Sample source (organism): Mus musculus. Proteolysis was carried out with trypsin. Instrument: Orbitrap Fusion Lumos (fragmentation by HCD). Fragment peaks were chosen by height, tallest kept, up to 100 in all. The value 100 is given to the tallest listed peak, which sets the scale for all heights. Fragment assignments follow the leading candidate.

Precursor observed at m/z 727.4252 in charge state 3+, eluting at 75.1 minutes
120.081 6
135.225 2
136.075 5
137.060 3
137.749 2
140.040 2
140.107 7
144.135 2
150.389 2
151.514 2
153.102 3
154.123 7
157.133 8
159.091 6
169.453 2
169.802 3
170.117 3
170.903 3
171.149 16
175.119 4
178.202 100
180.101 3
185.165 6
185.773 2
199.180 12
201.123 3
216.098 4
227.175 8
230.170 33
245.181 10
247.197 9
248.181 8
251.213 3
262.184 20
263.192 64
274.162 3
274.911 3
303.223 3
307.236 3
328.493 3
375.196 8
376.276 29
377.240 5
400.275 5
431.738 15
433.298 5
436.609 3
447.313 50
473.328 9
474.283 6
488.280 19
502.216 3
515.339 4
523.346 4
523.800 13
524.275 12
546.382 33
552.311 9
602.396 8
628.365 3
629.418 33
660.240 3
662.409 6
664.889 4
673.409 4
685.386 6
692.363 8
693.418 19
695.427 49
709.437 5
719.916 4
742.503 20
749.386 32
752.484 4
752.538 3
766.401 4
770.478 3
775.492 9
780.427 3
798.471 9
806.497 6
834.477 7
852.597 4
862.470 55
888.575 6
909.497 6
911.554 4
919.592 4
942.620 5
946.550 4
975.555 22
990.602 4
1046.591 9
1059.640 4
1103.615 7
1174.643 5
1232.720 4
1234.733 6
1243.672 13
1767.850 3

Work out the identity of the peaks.
120.081 = F immonium; 216.098 = internal GAS; 230.170 = cleaved tag; 376.276 = y1; 377.240 = b1; 447.313 = y2; 524.275 = b2; 546.382 = y3; 628.365 = b4-CH4SO; 629.418 = y4-CH4SO; 685.386 = b5-CH4SO; 692.363 = b4; 693.418 = y4; 742.503 = y5-CH4SO; 749.386 = b5; 798.471 = b6-CH4SO; 806.497 = y5; 834.477 = a6; 862.470 = b6; 911.554 = b7-CH4SO; 919.592 = y6; 942.620 = y7-CH4SO; 975.555 = b7; 1046.591 = b8; 1059.640 = y8-H2O; 1103.615 = b9; 1174.643 = b10; 1243.672 = b11-H2O

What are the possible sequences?
[+229.1629]-FM[+15.9949]PAGLIAGASLLM[+15.9949]VAK[+229.1629], probability 0.99